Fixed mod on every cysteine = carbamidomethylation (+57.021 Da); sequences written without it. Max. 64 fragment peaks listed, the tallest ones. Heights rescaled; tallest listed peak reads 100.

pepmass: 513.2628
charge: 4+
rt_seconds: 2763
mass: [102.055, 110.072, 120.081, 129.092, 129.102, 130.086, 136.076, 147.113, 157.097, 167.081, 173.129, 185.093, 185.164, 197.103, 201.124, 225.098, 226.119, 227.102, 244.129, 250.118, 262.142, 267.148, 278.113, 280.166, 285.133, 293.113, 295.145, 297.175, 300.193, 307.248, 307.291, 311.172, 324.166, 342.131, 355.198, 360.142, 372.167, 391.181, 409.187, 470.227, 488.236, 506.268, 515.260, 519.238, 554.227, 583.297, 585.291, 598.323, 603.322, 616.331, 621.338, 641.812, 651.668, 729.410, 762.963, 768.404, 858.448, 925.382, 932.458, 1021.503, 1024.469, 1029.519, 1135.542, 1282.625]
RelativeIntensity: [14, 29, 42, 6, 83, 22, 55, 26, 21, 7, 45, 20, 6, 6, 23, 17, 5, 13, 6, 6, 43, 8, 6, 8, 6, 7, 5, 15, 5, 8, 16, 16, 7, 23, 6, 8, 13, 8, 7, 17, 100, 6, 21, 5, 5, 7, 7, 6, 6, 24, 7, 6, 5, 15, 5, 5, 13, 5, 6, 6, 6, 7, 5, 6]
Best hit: PSIVSHFFNYEIKPEDK
Reliability: very high
Precursor mass error: +0.7 ppm; Share of listed intensity explained: 89%
Marked peaks: 102.055 (immonium E) | 110.072 (immonium H) | 120.081 (immonium F) | 129.102 (y1-H2O) | 130.086 (y1-NH3) | 136.076 (immonium Y) | 147.113 (y1) | 157.097 (a2) | 167.081 (b2-H2O) | 173.129 (SI-CO internal) | 185.093 (b2) | 197.103 (SH-CO internal) | 201.124 (SI internal) | 225.098 (SH internal) | 227.102 (PE internal) | 244.129 (y2-H2O) | 250.118 (NY-CO internal) | 262.142 (y2) | 267.148 (FF-CO internal) | 278.113 (NY internal) | 280.166 (b3-H2O) | 285.133 (HF internal) | 293.113 (YE internal) | 295.145 (FF internal) | 300.193 (SIV internal) | 311.172 (b6++) | 324.166 (VSH internal) | 342.131 (PED internal) | 355.198 (KPE internal) | 372.167 (SHF internal) | 391.181 (y3) | 409.187 (FFN internal) | 470.227 (y4-H2O) | 488.236 (y4) | 515.260 (b9++) | 519.238 (SHFF internal) | 554.227 (FNYE internal) | 598.323 (y5-H2O) | 603.322 (b6-H2O) | 616.331 (y5) | 621.338 (b6) | 641.812 (y10++) | 651.668 (y16+++) | 729.410 (y6) | 768.404 (b7) | 858.448 (y7) | 1021.503 (y8) | 1029.519 (b9) | 1135.542 (y9) | 1282.625 (y10)

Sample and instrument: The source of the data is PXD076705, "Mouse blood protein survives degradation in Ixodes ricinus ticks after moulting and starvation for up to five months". Material from Ixodes ricinus was analysed. Pooled ticks were crushed in PBS with protease inhibitor, then reduced, alkylated and cleaned by SP3. Trypsin/Lys-C digest; nano C18 LC with a 66 min gradient; Q Exactive data-dependent acquisition, top 12. Sample details: material: whole tick protein extract (pooled ticks). Cleavage enzyme: trypsin. The peptide ions were fragmented by HCD; the mass spectrometer was Q Exactive HF.